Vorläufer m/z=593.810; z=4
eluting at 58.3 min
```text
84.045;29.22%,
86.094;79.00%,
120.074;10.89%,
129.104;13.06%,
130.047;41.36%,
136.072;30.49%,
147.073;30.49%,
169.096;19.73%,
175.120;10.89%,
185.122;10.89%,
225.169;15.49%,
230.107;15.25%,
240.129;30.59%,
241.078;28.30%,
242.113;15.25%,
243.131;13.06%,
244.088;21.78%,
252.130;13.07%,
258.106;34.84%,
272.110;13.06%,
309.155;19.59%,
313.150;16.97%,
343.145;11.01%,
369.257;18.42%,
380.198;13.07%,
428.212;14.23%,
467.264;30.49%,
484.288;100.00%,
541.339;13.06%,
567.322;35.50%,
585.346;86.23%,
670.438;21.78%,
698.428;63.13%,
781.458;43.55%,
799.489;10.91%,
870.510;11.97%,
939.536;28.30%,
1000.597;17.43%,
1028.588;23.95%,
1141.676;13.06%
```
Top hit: RIVDTLTASALNEPAAMSAALEQ (90%)
Mods: none
Explained intensity: 70%
Observed mass: 2371.211 Da
Order not shown by the fragments: R1-V3, S9-A10, N12-E22
Assigned peaks: 147.073 -> y1, 369.257 -> b3, 484.288 -> b4, 585.346 -> b5, 698.428 -> b6, 799.489 -> b7, 870.510 -> b8, 1028.588 -> b10, 1141.676 -> b11, 130.047 -> y1-17, 258.106 -> y2-18, 467.264 -> b4-17, 567.322 -> b5-18, 781.458 -> b7-18, 939.536 -> b9-18, 670.438 -> a6, 1000.597 -> a10, 169.096 -> internal PA, 428.212 -> internal ALNE, 84.045 -> imm(E-18), 86.094 -> imm(L/I)

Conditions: The protease here was trypsin.